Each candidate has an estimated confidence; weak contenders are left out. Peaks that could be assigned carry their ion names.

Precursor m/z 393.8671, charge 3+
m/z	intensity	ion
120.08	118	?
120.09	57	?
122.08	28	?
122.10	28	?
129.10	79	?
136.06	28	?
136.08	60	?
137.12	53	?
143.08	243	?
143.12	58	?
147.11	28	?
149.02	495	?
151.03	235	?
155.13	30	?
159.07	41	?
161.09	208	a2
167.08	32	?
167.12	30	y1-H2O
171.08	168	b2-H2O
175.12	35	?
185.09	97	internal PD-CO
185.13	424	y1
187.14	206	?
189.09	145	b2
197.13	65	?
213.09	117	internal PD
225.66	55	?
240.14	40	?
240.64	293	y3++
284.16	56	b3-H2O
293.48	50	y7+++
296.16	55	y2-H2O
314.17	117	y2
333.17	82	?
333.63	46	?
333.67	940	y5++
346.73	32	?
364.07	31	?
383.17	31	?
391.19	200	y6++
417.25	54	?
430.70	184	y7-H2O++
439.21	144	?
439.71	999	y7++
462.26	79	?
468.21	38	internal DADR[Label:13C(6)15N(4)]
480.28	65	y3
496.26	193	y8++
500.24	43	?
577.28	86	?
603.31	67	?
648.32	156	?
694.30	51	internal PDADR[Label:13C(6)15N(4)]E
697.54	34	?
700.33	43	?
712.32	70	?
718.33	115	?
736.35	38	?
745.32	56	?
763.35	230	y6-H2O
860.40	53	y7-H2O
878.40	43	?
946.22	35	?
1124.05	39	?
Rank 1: STLPDADR[Label:13C(6)15N(4)]ER[Label:13C(6)15N(4)]
Chance of being right: 99%
Calculated monoisotopic mass: 1178.5795 Da; Matched intensity: 59%; From protein: Alpha-actinin-4 (ACTN4, O43707); Species: Homo sapiens; Precursor neutral mass: 1178.579 Da

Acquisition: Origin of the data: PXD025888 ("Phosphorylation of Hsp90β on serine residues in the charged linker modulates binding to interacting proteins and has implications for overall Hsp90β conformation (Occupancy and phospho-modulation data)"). The sample was taken from Homo sapiens. Instrument: Orbitrap Fusion.